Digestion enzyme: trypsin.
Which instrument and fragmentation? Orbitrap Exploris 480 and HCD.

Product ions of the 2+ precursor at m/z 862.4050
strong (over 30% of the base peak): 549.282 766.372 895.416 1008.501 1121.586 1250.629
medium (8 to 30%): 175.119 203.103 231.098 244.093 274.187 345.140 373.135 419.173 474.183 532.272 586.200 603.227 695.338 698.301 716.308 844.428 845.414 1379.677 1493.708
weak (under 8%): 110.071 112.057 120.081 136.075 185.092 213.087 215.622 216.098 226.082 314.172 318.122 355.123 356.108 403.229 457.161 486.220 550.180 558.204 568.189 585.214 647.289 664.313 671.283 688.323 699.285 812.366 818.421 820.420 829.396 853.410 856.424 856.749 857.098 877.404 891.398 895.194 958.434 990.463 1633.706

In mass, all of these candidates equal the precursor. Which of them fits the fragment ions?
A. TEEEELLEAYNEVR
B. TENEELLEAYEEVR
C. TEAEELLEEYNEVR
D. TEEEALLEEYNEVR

The answer is B. Matched ions (b and y): 5 for A, 19 for B, 5 for C and 5 for D.

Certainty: 99%
Marked peaks: 136.075 (Y immonium), 175.119 (y1), 203.103 (a2), 213.087 (b2-H2O), 216.098 (internal EN-CO), 226.082 (internal EN-H2O), 231.098 (b2), 244.093 (internal EN), 274.187 (y2), 314.172 (internal LEA), 345.140 (b3), 355.123 (internal ENE-H2O), 373.135 (internal ENE), 403.229 (y3), 457.161 (b4-NH3), 474.183 (b4), 486.220 (internal NEEL), 532.272 (y4), 585.214 (b5-H2O), 586.200 (b5-NH3), 603.227 (b5), 695.338 (y5), 698.301 (b6-H2O), 699.285 (b6-NH3), 716.308 (b6), 766.372 (y6), 812.366 (b7-NH3), 829.396 (b7), 877.404 (y7-H2O), 895.416 (y7), 958.434 (b8), 1008.501 (y8), 1121.586 (y9), 1250.629 (y10), 1379.677 (y11), 1493.708 (y12)